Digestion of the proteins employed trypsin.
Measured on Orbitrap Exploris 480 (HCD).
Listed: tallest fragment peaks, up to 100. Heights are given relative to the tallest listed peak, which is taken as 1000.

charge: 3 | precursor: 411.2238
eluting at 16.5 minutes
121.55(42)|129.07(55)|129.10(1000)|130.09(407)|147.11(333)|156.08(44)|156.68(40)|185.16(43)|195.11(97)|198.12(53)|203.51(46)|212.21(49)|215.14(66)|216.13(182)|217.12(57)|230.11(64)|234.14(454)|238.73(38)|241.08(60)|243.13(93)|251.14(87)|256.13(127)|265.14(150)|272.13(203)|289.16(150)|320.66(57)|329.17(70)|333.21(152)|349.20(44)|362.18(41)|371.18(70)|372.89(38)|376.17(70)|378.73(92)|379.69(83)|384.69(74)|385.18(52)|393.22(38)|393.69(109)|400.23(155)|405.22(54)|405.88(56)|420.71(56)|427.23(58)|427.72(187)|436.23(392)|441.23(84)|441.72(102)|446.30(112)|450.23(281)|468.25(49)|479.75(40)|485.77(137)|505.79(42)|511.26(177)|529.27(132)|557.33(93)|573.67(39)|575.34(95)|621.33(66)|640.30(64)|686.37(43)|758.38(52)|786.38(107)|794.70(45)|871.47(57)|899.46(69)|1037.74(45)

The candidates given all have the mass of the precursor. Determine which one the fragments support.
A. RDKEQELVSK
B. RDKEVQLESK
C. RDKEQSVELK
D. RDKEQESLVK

A, peptide RDKEQELVSK.

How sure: 99%
Ions assigned:
129.10 y1-18
130.09 y1-17
147.11 y1
215.14 y4-17^2+
216.13 y2-18
217.12 y2-17
234.14 y2
243.13 EL internal
256.13 b4-18^2+
265.14 b4^2+
272.13 b2
320.66 b5-17^2+
329.17 b5^2+
333.21 y3
384.69 b6-18^2+
385.18 b6-17^2+
393.69 b6^2+
400.23 b3
405.22 prec-18^3+
441.23 b7-18^2+
441.72 b7-17^2+
446.30 y4
450.23 b7^2+
511.26 b4-18
529.27 b4
557.33 y5-18
575.34 y5
640.30 b5-17
686.37 y6-17
758.38 a6
786.38 b6
871.47 a7
899.46 b7